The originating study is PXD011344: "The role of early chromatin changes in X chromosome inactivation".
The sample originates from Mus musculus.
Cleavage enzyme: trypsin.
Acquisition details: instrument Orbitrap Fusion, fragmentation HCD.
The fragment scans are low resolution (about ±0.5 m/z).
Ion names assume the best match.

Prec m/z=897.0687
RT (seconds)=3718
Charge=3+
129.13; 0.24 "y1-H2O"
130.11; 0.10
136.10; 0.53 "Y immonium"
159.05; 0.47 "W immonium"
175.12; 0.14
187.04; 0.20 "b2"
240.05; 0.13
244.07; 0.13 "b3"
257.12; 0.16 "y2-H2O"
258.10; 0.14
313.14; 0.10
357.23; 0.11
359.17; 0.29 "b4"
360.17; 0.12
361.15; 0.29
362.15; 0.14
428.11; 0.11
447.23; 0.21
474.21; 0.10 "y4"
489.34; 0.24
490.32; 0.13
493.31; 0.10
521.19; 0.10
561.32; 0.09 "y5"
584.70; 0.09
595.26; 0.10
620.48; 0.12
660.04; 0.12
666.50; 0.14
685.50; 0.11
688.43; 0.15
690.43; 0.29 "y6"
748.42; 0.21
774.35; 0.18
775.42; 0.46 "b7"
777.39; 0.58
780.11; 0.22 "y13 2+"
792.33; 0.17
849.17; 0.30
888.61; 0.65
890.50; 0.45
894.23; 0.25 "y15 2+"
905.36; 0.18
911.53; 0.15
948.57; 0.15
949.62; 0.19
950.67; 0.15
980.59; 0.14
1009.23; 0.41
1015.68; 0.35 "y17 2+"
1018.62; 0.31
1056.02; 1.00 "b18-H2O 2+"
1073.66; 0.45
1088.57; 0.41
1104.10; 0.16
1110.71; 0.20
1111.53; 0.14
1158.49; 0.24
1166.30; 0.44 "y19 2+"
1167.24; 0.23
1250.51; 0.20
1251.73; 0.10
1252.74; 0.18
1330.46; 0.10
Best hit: ADGDWDDQEVLDYFSDKESAKQK
Assignment confidence: very strong, 99%
Modified residues: none | Mass error: +0.6 ppm | Intensity explained: 35% | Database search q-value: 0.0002 | Protein: Bcl-2-associated transcription factor 1 (Bclaf1, Q8K019) | Location: 369-391 | Taxon: Mus musculus | Residues whose order the peaks leave open: A1-D2, W5-D6, E9-V10, L11-K17, A20-K23